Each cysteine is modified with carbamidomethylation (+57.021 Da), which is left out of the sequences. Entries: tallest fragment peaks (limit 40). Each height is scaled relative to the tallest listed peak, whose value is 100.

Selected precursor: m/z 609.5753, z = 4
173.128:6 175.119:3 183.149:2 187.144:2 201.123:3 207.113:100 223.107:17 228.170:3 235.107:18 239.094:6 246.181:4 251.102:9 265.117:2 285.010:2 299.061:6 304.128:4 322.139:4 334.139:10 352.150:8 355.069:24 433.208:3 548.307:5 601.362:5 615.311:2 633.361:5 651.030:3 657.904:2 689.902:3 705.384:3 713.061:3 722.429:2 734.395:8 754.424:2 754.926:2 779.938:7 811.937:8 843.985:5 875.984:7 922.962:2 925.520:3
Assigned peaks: 246.18 (y2 +VK); 548.31 (y10^2); 633.36 (y12^2 +GI); 689.90 (y13^2 +L); 754.42 (y14^2 +E); 811.94 (y15^2 +D); 875.98 (y16^2 +K); 925.52 (y17^2 +V); 651.03 (y18^3 +T); 705.38 (y19^3 +Y); 734.40 (y20^3 +S); 235.11 (b2 +SF); 322.14 (b3 +S); 228.17 (y2-H2O); 601.36 (y12-CH4SO^2); 657.90 (y13-CH4SO^2); 722.43 (y14-CH4SO^2); 779.94 (y15-CH4SO^2); 843.99 (y16-CH4SO^2); 304.13 (b3-H2O); 207.11 (a2); 173.13 (internal-TV-CO); 201.12 (internal-TV); 223.11 (internal-SY-CO); 251.10 (internal-SY); 265.12 (internal-YT); 334.14 (internal-SYT-H2O); 352.15 (internal-SYT); 754.93 (y14^2 isotope)
ID: SFSYTVKDELGIHARPAGM(ox)LVK
Certainty: 0.99
Modifications: oxidation on M19
Formula: C109H175N29O32S
Precursor mass error: +1.7 ppm
Intensity explained: 82%
From protein: Phosphocarrier protein HPr (ptsH_2, C7GD81)
Position in protein: 3-24
Species: Roseburia intestinalis
Precursor neutral mass: 2434.272 Da
Stretches of unproven order: S1-F2, G11-I12, H13-L20, V21-K22

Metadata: The analysed material came from Roseburia intestinalis L1-82. Sample details: strain: L1-82; genome: PRJNA30005; medium: YCFA with 0.5% glucose; time: mid-exponential phase. Proteolytic enzyme: trypsin. Instrument used: Q Exactive. Fragmentation used: HCD.